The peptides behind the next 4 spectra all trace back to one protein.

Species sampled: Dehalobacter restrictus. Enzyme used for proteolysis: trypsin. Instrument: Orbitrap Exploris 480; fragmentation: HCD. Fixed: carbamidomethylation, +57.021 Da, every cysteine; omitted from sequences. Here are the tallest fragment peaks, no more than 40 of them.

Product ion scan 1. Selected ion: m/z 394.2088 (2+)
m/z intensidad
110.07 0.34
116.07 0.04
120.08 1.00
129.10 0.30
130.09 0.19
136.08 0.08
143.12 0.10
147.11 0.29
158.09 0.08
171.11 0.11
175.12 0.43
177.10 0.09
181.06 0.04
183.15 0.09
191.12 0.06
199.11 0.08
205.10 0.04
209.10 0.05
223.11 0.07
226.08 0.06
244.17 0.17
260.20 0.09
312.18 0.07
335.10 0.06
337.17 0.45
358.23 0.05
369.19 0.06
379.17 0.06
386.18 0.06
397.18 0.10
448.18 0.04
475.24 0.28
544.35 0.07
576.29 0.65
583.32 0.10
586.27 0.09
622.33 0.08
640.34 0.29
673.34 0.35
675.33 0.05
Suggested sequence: FGTTHPK (confidence 95%)
Peak identities: 147.11 y1, 244.17 y2, 583.32 y5, 640.34 y6, 205.10 b2, 129.10 y1-18, 130.09 y1-17, 622.33 y6-18, 177.10 a2, 397.18 internal GTTH, 110.07 Imm-H, 120.08 Imm-F

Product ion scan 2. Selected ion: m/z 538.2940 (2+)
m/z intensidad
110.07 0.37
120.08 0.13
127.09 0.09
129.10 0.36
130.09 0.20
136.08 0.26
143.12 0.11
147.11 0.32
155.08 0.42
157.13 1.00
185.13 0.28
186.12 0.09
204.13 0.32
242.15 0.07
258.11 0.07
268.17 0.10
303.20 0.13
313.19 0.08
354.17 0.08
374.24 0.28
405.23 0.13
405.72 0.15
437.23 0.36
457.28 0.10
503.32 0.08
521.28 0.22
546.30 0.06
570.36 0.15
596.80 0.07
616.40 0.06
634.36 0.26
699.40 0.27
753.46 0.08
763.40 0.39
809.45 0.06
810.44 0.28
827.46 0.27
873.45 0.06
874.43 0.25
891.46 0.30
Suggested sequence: ALQELM[+15.9949]GGIK (confidence 98%)
Peak identities: 147.11 y1, 374.24 y4, 521.28 y5, 634.36 y6, 763.40 y7, 891.46 y8, 185.13 b2, 313.19 b3, 129.10 y1-18, 130.09 y1-17, 457.28 y5-64, 570.36 y6-64, 699.40 y7-64, 827.46 y8-64, 873.45 y8-18, 874.43 y8-17, 437.23 y8-18^2, 157.13 a2, 242.15 internal LQ, 258.11 internal QE

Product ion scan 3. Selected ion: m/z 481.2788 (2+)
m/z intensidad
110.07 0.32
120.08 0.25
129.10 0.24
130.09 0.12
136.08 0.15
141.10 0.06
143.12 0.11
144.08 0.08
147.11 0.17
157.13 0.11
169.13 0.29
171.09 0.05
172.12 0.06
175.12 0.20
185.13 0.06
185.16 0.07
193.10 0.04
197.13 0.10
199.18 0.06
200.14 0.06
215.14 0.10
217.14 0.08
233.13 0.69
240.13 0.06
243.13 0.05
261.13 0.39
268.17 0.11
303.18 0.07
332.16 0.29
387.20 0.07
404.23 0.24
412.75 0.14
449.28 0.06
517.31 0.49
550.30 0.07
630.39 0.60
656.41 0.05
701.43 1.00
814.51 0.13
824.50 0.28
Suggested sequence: M[+15.9949]LAILTGAR (confidence 99%)
Peak identities: 175.12 y1, 303.18 y3, 404.23 y4, 517.31 y5, 630.39 y6, 701.43 y7, 814.51 y8, 261.13 b2, 332.16 b3, 387.20 y4-17, 197.13 b2-64, 268.17 b3-64, 233.13 a2, 449.28 p-64^2, 157.13 internal LA-28, 185.13 internal LA, 215.14 internal LT

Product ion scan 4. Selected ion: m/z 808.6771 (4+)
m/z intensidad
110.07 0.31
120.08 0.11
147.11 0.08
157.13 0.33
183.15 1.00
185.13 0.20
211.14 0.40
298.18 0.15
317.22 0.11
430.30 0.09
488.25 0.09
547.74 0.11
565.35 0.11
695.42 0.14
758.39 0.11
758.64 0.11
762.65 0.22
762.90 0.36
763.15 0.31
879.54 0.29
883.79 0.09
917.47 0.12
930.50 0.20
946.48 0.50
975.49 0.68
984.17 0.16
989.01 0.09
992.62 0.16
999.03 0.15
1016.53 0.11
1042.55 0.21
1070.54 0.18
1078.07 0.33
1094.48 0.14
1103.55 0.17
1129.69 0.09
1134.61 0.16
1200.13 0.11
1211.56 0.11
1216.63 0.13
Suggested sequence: LAPLSTSYMIASHSSEELGQHLALHQLGLK (confidence 99%)
Peak identities: 147.11 y1, 317.22 y3, 430.30 y4, 695.42 y6, 879.54 y8, 992.62 y9, 1129.69 y10, 565.35 y10^2, 930.50 y17^2, 999.03 y18^2, 1042.55 y19^2, 1078.07 y20^2, 1134.61 y21^2, 1200.13 y22^2, 883.79 y24^3, 917.47 y25^3, 946.48 y26^3, 984.17 y27^3, 1016.53 y28^3, 762.65 y28^4, 185.13 b2, 157.13 a2, 183.15 internal PL-28, 211.14 internal PL, 298.18 internal PLS, 110.07 Imm-H, 762.90 y28^4 M+1, 763.15 y28^4 M+2

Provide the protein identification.
Nicotinate-nucleotide--dimethylbenzimidazole phosphoribosyltransferase (cobT, A0A857DIK5).

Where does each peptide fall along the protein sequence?
ALQELMGGIK (24-33), FGTTHPK (71-77), MLAILTGAR (170-178), LAPLSTSYMIASHSSEELGQHLALHQLGLK (298-327).

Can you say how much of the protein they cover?
Of 372 residues, they cover 56 (15%).